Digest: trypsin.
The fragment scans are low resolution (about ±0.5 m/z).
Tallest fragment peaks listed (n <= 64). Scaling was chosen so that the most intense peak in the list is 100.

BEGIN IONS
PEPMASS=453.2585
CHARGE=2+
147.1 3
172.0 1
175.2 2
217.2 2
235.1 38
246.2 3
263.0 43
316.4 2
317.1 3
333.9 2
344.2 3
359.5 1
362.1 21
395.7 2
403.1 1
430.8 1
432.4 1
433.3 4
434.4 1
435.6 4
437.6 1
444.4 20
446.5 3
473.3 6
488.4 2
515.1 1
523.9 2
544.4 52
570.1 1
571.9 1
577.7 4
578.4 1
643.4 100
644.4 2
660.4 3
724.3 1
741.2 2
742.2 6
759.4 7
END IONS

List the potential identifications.
DFVANIVK, probability 99%

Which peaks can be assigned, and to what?
m/z 147.1: y1
m/z 246.2: y2
m/z 473.3: y4
m/z 544.4: y5
m/z 643.4: y6
m/z 263.0: b2
m/z 362.1: b3
m/z 433.3: b4
m/z 660.4: b6
m/z 759.4: b7
m/z 344.2: b3-H2O
m/z 235.1: a2
m/z 444.4: precursor-H2O^2+
m/z 434.4: b4 isotope
m/z 644.4: y6 isotope

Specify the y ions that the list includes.
y1, y2, y4, y5 and y6.

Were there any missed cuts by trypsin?
Count: 0.

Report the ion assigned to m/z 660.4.
The peak at m/z 660.4 is assigned to b6, which represents the first 6 residues (DFVANI), charge 1+.